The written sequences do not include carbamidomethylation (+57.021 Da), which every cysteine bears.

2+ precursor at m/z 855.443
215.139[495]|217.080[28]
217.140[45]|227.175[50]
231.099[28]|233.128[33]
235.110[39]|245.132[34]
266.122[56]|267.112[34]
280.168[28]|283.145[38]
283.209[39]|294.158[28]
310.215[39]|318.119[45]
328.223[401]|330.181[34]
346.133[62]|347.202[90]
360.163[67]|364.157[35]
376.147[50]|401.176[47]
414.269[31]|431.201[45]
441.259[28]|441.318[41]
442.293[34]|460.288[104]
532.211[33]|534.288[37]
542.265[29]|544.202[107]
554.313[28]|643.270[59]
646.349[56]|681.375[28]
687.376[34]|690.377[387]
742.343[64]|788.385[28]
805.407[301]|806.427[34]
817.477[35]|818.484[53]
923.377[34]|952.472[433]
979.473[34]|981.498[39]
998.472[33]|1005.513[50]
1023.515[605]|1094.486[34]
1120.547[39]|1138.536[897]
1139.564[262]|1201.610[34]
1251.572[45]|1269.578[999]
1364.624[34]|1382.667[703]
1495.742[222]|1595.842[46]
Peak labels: 347.202 (y3), 460.288 (y4), 690.377 (y6), 805.407 (y7), 952.472 (y8), 1023.515 (y9), 1138.536 (y10), 1269.578 (y11), 1382.667 (y12), 1495.742 (y13), 215.139 (b2), 328.223 (b3), 687.376 (b6), 330.181 (y3-NH3), 788.385 (y7-NH3), 1251.572 (y11-H2O), 310.215 (b3-H2O), 217.080 (int DT), 227.175 (int II), 231.099 (int TE), 245.132 (int LM)
Leading candidate: TIILMDAFDTELTAR
Chance of being right: 99%
Close rivals: none
Modified residues: none; Chemical formula: C75H124N18O25S; Calculated mass: 1708.8706 Da; Matched intensity: 75%; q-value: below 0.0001; Residues the ladder does not order: T1-I2, T10-E11, T13-R15

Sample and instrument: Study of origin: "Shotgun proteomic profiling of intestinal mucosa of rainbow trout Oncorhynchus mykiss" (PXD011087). The sample comes from Oncorhynchus mykiss. Posterior intestinal mucosa scraped, pooled from 3 fish, lysed in urea/thiourea/CHAPS buffer, FASP digestion with trypsin/Lys-C, iRT peptides spiked; microflow C18 LC on TripleTOF 5600+, information-dependent acquisition (Top-40) for library, SWATH for quantification. Protease: trypsin. Data were collected on TripleTOF 5600.